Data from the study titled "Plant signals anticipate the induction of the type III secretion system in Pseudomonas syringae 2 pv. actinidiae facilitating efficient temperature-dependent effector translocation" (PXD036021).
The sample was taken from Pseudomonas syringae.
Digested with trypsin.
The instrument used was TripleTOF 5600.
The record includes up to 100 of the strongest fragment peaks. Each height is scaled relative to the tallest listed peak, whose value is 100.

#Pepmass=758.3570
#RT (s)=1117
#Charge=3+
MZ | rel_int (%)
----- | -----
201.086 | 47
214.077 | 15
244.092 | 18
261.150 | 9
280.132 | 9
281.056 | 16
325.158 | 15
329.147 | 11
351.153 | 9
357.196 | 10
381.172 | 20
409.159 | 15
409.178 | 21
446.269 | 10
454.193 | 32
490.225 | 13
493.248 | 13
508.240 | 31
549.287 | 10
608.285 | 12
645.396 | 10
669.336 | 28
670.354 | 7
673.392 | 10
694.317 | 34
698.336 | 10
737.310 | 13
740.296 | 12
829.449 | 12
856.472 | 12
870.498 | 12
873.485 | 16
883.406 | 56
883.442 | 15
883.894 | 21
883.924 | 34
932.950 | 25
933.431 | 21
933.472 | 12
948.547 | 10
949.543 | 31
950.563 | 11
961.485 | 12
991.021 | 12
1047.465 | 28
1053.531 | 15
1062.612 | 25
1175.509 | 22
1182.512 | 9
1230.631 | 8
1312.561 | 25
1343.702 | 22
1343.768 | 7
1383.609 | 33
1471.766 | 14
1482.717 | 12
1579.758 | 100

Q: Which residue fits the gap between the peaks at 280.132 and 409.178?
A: A residue mass of 129.043, that of glutamate (E), matches the observed gap of 129.046.

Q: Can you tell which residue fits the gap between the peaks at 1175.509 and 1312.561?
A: Measured gap 137.052 versus residue mass 137.059: a match to histidine (H).

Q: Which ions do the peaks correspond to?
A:
ion	m/z
y4+	493.248
y5+	608.285
y6+	737.310
y8+	1047.465
y9+	1175.509
y10+	1312.561
y11+	1383.609
y13+	1579.758
y14++	883.406
y15++	932.950
b3+	280.132
b4+	409.178
b5+	508.240
b6+	694.317
b9+	961.485
b5-H2O+	490.225
AE internal	201.086

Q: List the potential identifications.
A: (pyro)-QPAEVWPVAHQYFEDNGFR
Estimated probability: 99%

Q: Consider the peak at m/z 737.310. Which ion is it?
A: m/z 737.310, ion y6+, the last 6 residues (EDNGFR), charge 1+.

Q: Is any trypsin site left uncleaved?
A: No missed sites.

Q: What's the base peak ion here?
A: m/z 1579.758 is identified as y13+, representing the last 13 residues (PVAHQYFEDNGFR), charge 1+.